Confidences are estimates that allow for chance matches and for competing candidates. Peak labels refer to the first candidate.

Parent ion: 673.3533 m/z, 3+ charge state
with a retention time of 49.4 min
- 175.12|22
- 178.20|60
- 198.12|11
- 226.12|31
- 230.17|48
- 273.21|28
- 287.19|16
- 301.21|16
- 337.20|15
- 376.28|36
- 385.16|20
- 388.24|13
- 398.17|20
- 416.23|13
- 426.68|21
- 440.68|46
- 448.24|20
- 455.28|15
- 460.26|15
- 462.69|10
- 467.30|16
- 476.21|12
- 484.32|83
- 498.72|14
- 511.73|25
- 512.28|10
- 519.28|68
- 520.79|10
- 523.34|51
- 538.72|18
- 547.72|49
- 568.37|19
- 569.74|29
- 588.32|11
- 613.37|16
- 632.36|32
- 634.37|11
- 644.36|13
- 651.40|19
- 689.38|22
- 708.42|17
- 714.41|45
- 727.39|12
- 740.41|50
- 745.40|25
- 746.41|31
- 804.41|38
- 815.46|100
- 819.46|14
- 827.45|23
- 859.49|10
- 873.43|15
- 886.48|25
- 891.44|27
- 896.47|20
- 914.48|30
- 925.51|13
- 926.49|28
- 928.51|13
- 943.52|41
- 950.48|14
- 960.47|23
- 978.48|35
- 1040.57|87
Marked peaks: 175.12 = y1 +R, 484.32 = y4 +PVL, 613.37 = y5 +E, 714.41 = y6 +T, 815.46 = y7 +T, 943.52 = y8 +Q, 1040.57 = y9 +P, 520.79 = y9²⁺, 301.21 = b1 +[+229.1629]-A, 448.24 = b2 +M[+15.9949], 519.28 = b3 +A, 632.36 = b4 +L, 689.38 = b5 +G, 804.41 = b6 +D, 891.44 = b7 +S, 978.48 = b8 +S, 467.30 = y4-NH3, 925.51 = y8-H2O, 926.49 = y8-NH3, 512.28 = y9-NH3²⁺, 455.28 = b3-CH4SO, 568.37 = b4-CH4SO, 740.41 = b6-CH4SO, 827.45 = b7-CH4SO, 873.43 = b7-H2O, 914.48 = b8-CH4SO, 960.47 = b8-H2O, 273.21 = a1, 950.48 = a8, 198.12 = int PQ-CO, 226.12 = int PQ, 230.17 = cleaved tag
Peptide candidates:
1) [+229.1629]-AM[+15.9949]ALGDSSPQTTEPVLR, 99%
Modifications: a TMT 6/10/11-plex tag on the N-terminus and oxidation on M2; Chemical formula: C82[13C]4H145N22[15N]O30S; Matched intensity: 60%; Backbone bonds with an ion: 14 of 16; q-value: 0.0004; Taxon: Mus musculus; Measured neutral mass: 2017.038 Da; Residues the ladder does not order: P14-L16

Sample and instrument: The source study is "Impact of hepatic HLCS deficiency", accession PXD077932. The analysed material came from Mus musculus. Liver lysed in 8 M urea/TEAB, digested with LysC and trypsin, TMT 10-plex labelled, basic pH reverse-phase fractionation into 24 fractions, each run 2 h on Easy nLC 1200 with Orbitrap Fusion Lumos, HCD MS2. Sample conditions: run type: fraction series; material: liver; genotype: Hlcs floxed; time: 24 h fasted; tmt mix: eGFP-injected control and iCre-injected Hlcs liver knockout; fraction: 20. The proteins had been digested by trypsin. Run on Orbitrap Fusion Lumos, fragmented with HCD.